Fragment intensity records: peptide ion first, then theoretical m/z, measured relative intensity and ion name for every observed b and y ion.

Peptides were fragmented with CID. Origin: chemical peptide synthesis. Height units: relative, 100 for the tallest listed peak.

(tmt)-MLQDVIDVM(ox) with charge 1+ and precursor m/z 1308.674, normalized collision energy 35
474.295 3 b2
602.353 7 b3
717.380 47 b4
816.449 35 b5
929.533 42 b6
1044.560 100 b7
1143.628 92 b8

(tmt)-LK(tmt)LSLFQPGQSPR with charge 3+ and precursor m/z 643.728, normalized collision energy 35
272.172 9 y2
321.172 6 y6++
343.254 8 b1
350.760 24 b2++
359.204 8 y3
407.302 33 b3++
450.818 100 b4++
487.262 5 y4
507.360 92 b5++
544.284 15 y5
558.793 4 y10++
580.894 90 b6++
615.336 1 y11++
644.923 3 b7++
693.450 3 b8++
700.512 5 b2
721.960 9 b9++
769.395 24 y7
785.990 13 b10++
793.964 28 y12++
813.596 4 b3
829.506 22 b11++
878.032 15 b12++
900.628 6 b4
916.464 38 y8
1013.712 8 b5
1029.548 13 y9
1116.580 14 y10
1160.781 10 b6
1229.664 6 y11
1288.839 10 b7

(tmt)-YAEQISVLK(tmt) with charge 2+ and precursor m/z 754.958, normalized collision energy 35
376.276 56 y1
393.234 37 b1
464.271 29 b2
489.360 60 y2
588.428 25 y3
593.313 67 b3
675.460 100 y4
721.372 82 b4
788.544 44 y5
834.456 57 b5
916.603 42 y6
921.488 33 b6
1020.556 24 b7
1045.646 29 y7
1116.683 43 y8
1133.640 36 b8

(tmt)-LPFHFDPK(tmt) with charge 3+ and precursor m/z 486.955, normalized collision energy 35
237.168 5 y2++
343.254 4 b1
362.721 47 b4++
376.276 5 y1
436.255 13 b5++
436.745 10 y5++
440.307 1 b2
473.328 100 y2
493.768 32 b6++
558.806 1 y7++
587.375 60 b3
588.355 35 y3
724.434 9 b4
735.424 15 y4
986.530 1 b6